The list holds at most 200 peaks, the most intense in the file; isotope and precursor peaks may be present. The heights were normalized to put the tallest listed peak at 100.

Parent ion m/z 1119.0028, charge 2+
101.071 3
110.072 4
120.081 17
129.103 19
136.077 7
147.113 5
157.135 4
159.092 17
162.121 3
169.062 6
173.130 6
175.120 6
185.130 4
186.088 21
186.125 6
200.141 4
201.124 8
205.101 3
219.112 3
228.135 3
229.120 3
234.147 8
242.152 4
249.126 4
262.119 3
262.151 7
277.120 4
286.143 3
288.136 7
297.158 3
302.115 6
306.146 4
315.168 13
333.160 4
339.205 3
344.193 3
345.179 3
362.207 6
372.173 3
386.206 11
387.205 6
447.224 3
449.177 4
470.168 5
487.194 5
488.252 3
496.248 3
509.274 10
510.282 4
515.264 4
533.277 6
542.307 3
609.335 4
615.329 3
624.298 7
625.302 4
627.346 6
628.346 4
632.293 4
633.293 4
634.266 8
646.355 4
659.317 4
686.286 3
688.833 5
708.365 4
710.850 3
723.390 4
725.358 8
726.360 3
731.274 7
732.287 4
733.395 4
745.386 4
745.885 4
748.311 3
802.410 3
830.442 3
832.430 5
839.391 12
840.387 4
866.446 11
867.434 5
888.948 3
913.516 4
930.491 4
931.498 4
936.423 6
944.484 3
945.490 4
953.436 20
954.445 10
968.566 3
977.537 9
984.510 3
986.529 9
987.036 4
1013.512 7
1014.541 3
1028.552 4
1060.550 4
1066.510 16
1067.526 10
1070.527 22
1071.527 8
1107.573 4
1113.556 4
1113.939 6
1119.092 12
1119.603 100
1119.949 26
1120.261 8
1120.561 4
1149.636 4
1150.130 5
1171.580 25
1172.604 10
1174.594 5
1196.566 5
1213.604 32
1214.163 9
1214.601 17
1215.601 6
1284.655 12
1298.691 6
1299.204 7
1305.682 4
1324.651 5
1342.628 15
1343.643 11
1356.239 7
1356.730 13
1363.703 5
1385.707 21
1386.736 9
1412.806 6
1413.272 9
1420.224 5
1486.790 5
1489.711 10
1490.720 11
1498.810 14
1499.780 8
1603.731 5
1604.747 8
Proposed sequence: GQWDFNFEFLNNTDFQSK
Confidence: 99%
Elemental formula: C103H137N25O32
Calculated mass: 2235.9861 Da
Precursor error: +2.2 ppm
Bond coverage: 16 of 17
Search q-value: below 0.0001
Precursor neutral mass: 2235.991 Da
Interpreted peaks: y(1) 147.113 | y(2) 234.147 | y(3) 362.207 | y(4) 509.274 | y(5) 624.298 | y(6) 725.358 | y(7) 839.391 | y(8) 953.436 | y(9) 1066.510 | y(10) 1213.604 | y(11) 1342.628 | y(12) 1489.711 | y(13) 1603.731 | b(2) 186.088 | b(3) 372.173 | b(4) 487.194 | b(5) 634.266 | b(6) 748.311 | y(1)-H2O 129.103 | y(3)-H2O 344.193 | y(3)-NH3 345.179 | y(8)-NH3 936.423 | y(10)-NH3 1196.566 | b(2)-NH3 169.062 | b(4)-NH3 470.168 | b(6)-NH3 731.274 | Q immonium 101.071 | F immonium 120.081 | W immonium 159.092 | y(5) isotope 625.302 | y(6) isotope 726.360 | y(8) isotope 954.445 | y(10) isotope 1214.601 | y(10) 2nd isotope 1215.601 | y(12) isotope 1490.720 | y(13) isotope 1604.747
Apparently also in the isolation window: SLNAFLDAVKDVLASEGKLTLTGFGTFAVESR/3 at m/z 1119.60, with y(1) 175.120 | b(2) 201.124 | y(2) 262.151 | b(3) 315.168 | b(4) 386.206 | b(5) 533.277 | b(6) 646.355 | y(6) 708.365 | b(9) 931.498 | y(9) 1013.512 | y(10) 1070.527 | y(11) 1171.580 | y(12) 1284.655 | y(13) 1385.707

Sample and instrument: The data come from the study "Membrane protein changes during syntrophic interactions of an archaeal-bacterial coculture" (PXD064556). The study's record names Nitratidesulfovibrio vulgaris str. Hildenborough and Methanococcus maripaludis S2. Sample conditions: material: whole cells; medium: CCMA medium, anaerobic, 37 °C; time: stationary phase. Enzyme used for proteolysis: trypsin. The mass spectrometer used was Orbitrap Exploris 480, with HCD as the fragmentation method.